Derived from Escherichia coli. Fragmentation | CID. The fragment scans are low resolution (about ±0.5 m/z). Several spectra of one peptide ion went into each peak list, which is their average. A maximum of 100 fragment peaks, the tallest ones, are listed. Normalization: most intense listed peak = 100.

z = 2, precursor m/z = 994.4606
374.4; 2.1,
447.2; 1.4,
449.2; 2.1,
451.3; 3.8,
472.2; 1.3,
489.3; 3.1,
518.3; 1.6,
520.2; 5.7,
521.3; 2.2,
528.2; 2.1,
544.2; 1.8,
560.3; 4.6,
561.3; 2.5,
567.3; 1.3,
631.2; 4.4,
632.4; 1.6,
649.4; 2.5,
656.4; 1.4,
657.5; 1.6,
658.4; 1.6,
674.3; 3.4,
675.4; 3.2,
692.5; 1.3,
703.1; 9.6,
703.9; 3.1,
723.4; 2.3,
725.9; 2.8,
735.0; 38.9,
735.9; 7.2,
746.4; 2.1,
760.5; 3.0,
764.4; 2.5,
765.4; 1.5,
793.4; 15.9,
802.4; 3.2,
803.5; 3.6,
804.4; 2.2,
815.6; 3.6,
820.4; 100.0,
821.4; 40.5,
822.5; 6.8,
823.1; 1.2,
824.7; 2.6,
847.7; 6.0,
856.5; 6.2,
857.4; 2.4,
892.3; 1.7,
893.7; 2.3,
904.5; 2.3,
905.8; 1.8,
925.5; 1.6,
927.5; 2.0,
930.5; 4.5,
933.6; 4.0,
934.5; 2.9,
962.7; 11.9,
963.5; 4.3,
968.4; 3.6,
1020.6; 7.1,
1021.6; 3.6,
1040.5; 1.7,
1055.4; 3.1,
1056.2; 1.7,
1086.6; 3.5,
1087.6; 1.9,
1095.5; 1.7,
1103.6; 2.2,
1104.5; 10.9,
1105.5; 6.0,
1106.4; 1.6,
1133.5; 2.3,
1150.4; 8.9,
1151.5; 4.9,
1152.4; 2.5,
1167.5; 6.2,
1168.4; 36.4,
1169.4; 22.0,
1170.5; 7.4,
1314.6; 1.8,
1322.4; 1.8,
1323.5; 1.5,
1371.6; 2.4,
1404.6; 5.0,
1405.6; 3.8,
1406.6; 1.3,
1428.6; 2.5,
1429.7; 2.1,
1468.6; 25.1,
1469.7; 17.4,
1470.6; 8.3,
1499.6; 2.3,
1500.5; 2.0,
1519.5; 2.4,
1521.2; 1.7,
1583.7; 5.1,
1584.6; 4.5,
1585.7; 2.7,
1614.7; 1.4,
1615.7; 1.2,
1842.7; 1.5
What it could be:
  YLQDPGM[Oxidation]M[Oxidation]SIPYADNLK | 99%
Modified residues: oxidation on M7 and oxidation on M8; Elemental formula: C87H134N20O29S2; Calculated monoisotopic mass: 1986.9067 Da; Protein match: Alpha-2-macroglobulin (yfhM, P76578); Position in protein: 1286-1302; Order not shown by the fragments: Y1-L2, N15-K17
Interpreted peaks: 489.3 = y4, 560.3 = y5 +A, 723.4 = y6 +Y, 820.4 = y7 +P, 933.6 = y8 +I, 1020.6 = y9 +S, 1167.5 = y10 +M[Oxidation], 1371.6 = y12 +GM[Oxidation], 1468.6 = y13 +P, 735.0 = y13(2+), 1583.7 = y14 +D, 856.5 = y15(2+) +Q, 520.2 = b4, 674.3 = b6 +PG, 968.4 = b8 +M[Oxidation]M[Oxidation], 1055.4 = b9 +S, 1168.4 = b10 +I, 1428.6 = b12 +PY, 1499.6 = b13 +A, 1614.7 = b14 +D, 802.4 = y7-H2O, 1150.4 = b10-H2O, 793.4 = a7, 521.3 = b4+i, 934.5 = y8+i, 1021.6 = y9+i, 1169.4 = b10+i, 1429.7 = b12+i, 1469.7 = y13+i, 1500.5 = b13+i, 1584.6 = y14+i, 1615.7 = b14+i